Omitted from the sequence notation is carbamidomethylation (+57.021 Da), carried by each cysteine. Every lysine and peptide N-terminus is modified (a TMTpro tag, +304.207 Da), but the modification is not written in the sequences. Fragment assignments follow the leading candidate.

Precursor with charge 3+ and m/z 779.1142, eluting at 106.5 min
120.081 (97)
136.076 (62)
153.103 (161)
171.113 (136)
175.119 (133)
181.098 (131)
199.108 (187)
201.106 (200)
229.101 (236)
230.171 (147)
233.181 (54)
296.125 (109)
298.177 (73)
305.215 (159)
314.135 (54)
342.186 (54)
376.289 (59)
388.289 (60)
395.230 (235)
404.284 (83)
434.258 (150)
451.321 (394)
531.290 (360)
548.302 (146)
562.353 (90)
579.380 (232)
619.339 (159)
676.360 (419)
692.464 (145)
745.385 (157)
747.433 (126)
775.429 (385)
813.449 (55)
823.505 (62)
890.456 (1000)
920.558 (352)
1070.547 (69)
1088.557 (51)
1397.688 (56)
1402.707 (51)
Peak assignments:
* 451.321 = y1 +K
* 579.380 = y2 +Q
* 692.464 = y3 +I
* 823.505 = y4 +M
* 920.558 = y5 +P
* 434.258 = b1 +E
* 548.302 = b2 +N
* 619.339 = b3 +A
* 676.360 = b4 +G
* 775.429 = b5 +V
* 890.456 = b6 +D
* 1088.557 = b8 +PT
* 562.353 = y2-NH3
* 1070.547 = b8-H2O
* 747.433 = a5
* 171.113 = int(PT-CO)
* 181.098 = int(PT-H2O)
* 199.108 = int(PT)
* 201.106 = int(PM-CO)
* 229.101 = int(PM)
* 296.125 = int(DPT-H2O)
* 314.135 = int(DPT)
* 342.186 = int(IPM)
* 305.215 = whole tag
Interpretation: ENAGVDPTLTIPMIQK [0.99]
Mods: only the fixed ones | Elemental formula: C91[13C]14H177N21[15N]4O31S | Calculated monoisotopic mass: 2334.3114 Da | Share of listed intensity explained: 73% | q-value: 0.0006 | Protein match: G-patch domain and KOW motifs-containing protein (Gpkow, G3V8Z3) | Taxon: Rattus norvegicus | Residues whose order the peaks leave open: P7-T8, L9-I11

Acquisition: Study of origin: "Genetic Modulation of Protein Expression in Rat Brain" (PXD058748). Sample: Rattus norvegicus. Sample details: material: whole brain. Proteins were subjected to digestion with trypsin. How were the spectra acquired? On Orbitrap Fusion, using HCD.